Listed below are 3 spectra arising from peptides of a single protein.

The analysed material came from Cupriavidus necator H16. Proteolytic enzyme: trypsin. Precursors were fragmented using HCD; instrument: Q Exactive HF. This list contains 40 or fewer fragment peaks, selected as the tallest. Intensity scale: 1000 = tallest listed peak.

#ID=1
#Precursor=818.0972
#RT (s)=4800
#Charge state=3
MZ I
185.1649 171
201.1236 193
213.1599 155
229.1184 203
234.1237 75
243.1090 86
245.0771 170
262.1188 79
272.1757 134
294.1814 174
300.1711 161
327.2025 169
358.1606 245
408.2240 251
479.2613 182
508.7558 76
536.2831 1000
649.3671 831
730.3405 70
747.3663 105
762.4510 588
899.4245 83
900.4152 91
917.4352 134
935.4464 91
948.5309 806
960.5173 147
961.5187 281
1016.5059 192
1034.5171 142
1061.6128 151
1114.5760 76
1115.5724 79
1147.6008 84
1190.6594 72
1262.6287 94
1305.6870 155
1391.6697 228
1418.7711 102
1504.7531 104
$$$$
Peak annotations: 294.1814 [y2], 408.2240 [y3], 479.2613 [y4], 536.2831 [y5], 649.3671 [y6], 762.4510 [y7], 948.5309 [y8], 1061.6128 [y9], 1190.6594 [y10], 1305.6870 [y11], 1418.7711 [y12], 213.1599 [b2], 327.2025 [b3], 747.3663 [b7], 935.4464 [b9], 1034.5171 [b10], 1147.6008 [b11], 1262.6287 [b12], 1391.6697 [b13], 1504.7531 [b14], 730.3405 [b7-17], 917.4352 [b9-18], 1016.5059 [b10-18], 185.1649 [a2], 201.1236 [internal-TV], 229.1184 [internal-LD], 234.1237 [internal-NF-28], 243.1090 [internal-GAN], 245.0771 [internal-DE], 262.1188 [internal-NF], 272.1757 [internal-IW-28], 300.1711 [internal-IW], 358.1606 [internal-LDE]
Leading candidate: VLNFSGESTVLDEIWLLGANFK
How sure: 99%

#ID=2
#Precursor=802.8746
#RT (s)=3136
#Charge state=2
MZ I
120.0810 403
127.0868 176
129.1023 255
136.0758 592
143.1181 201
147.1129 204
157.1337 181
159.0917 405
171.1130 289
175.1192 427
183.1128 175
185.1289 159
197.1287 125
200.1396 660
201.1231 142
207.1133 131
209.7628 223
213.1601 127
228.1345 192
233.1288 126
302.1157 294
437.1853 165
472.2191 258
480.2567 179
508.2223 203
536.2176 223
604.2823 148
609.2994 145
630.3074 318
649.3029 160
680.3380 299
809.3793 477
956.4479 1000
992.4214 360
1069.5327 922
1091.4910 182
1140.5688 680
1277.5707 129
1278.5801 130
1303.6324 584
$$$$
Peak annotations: 175.1192 [y1], 480.2567 [y4], 609.2994 [y5], 680.3380 [y6], 809.3793 [y7], 956.4479 [y8], 1069.5327 [y9], 1140.5688 [y10], 1303.6324 [y11], 302.1157 [b3], 536.2176 [b5], 649.3029 [b6], 472.2191 [b5-64], 127.0868 [a2], 508.2223 [a5], 157.1337 [internal-AL-28], 185.1289 [internal-AL], 120.0810 [imm. F], 136.0758 [imm. Y]
Leading candidate: GPM(ox)YALFEAEFGTR
How sure: 99%

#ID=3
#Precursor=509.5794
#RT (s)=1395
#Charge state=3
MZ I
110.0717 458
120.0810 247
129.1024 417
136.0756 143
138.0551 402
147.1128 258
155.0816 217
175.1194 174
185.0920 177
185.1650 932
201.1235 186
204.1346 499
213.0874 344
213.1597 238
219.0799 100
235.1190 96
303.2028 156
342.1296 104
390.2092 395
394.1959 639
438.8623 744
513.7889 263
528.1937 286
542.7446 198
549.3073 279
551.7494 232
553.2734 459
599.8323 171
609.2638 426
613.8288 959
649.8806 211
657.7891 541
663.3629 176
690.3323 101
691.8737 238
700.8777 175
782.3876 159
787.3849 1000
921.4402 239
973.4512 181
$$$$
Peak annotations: 175.1194 [y1], 390.2092 [y4], 553.2734 [y5], 690.3323 [y6], 787.3849 [y7], 394.1959 [y7^2], 973.4512 [y9], 551.7494 [y10^2], 609.2638 [y11^2], 657.7891 [y12^2], 438.8623 [y12^3], 213.1597 [b2], 542.7446 [y10-18^2], 185.1650 [a2], 185.0920 [internal-PD-28], 213.0874 [internal-PD], 235.1190 [internal-PH], 342.1296 [internal-PDE], 528.1937 [internal-PDEGE], 110.0717 [imm. H], 136.0756 [imm. Y]
Leading candidate: LVPDEGEPHYGASR
How sure: 99%

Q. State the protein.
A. GntR family transcriptional regulator (H16_A2633, Q0K8F6).

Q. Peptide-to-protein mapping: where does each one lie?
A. LVPDEGEPHYGASR (140-153), VLNFSGESTVLDEIWLLGANFK (184-205), GPMYALFEAEFGTR (217-230).

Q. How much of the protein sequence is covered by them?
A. 17% of the sequence (50 out of 293 residues).